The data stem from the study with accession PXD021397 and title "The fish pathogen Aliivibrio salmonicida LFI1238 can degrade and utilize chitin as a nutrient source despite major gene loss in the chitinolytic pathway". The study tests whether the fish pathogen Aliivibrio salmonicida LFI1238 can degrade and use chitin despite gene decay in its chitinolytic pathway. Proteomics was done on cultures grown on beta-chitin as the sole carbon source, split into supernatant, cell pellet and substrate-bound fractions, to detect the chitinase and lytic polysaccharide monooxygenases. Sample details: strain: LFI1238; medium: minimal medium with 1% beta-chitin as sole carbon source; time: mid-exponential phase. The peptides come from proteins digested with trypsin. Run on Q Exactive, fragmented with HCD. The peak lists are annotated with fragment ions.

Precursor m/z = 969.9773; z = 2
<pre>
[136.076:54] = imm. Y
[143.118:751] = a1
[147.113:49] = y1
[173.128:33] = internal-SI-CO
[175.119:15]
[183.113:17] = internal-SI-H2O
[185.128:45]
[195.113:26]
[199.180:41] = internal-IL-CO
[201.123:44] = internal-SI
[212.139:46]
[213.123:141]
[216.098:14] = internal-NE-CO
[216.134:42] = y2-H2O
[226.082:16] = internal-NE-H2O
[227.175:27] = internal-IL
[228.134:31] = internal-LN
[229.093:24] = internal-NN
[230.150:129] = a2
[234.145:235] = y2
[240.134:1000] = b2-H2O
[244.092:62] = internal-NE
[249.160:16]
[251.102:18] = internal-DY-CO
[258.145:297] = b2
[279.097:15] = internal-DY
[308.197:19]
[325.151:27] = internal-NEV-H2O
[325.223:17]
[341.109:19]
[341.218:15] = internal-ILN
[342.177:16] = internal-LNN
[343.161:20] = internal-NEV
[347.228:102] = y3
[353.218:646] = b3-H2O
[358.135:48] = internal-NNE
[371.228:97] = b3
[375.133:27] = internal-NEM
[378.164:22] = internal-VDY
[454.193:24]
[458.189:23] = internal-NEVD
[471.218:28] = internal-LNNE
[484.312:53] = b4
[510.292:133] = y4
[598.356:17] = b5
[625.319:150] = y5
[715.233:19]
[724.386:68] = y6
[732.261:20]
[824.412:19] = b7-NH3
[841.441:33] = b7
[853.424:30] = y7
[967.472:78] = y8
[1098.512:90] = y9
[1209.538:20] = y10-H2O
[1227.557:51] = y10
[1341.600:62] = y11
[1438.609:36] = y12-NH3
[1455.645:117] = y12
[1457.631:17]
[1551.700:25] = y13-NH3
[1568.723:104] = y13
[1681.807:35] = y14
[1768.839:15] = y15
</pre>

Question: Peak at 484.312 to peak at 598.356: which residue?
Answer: The gap is 114.044, which matches asparagine (N), residue mass 114.043.

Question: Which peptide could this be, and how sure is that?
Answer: {"(+57.02)-ISILNNEMNEVDYISK": "probable"}